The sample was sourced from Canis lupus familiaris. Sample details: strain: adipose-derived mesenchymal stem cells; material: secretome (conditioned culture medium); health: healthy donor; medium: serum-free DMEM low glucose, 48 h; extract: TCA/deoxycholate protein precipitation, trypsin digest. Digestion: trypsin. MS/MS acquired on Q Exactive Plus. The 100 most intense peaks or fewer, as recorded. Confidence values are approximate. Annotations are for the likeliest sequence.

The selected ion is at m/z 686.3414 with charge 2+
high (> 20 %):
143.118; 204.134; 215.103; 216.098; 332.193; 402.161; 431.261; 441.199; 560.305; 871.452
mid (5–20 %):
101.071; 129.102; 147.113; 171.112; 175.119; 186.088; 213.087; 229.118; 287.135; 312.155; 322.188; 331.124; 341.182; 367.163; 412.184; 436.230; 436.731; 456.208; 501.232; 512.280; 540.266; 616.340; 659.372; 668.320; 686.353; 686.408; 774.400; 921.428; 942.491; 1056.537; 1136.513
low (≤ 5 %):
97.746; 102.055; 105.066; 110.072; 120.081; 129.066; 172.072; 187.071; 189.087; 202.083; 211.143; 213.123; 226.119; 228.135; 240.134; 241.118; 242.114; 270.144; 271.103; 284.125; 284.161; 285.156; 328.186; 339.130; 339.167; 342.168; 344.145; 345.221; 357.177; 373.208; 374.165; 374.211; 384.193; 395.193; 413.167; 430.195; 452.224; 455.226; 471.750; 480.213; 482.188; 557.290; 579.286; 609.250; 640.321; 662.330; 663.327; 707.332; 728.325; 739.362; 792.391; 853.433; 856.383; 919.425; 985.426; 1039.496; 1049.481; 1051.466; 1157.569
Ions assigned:
147.11 y1 +K
204.13 y2 +G
332.19 y3 +Q
431.26 y4 +V
560.31 y5 +E
659.37 y6 +V
774.40 y7 +D
871.45 y8 +P
436.23 y8 2+
942.49 y9 +A
471.75 y9 2+
1056.54 y10 +N
1157.57 y11 +T
215.10 b2 +VD
430.20 b4 +TN
501.23 b5 +A
129.10 y1-H2O
853.43 y8-H2O
1039.50 y10-NH3
412.18 b4-H2O
413.17 b4-NH3
186.09 int(NA)
213.09 int(PD)
216.10 int(TN)
228.14 int(VQ)
229.12 int(VE)
284.13 int(APD)
285.16 int(VQG)
287.14 int(TNA)
312.16 int(PDV)
328.19 int(VEV)
331.12 int(DTN)
339.17 int(EVQ-H2O)
344.15 int(DVE)
357.18 int(EVQ)
402.16 int(DTNA)
441.20 int(PDVE)
540.27 int(PDVEV)
668.32 int(PDVEVQ)
101.07 immonium Q
102.06 immonium E
436.73 y8 2+ M+1
Best candidate: VDTNAPDVEVQGK
Est. probability: 0.99
Chemical formula: C57H94N16O23; Mass error: +0.3 ppm; Matched intensity: 72%; Bonds covered: 11 of 12; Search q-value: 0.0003; From protein: AHNAK nucleoprotein (AHNAK, A0A8C0MJ24); Residues: 3507-3519; Measured neutral mass: 1370.668 Da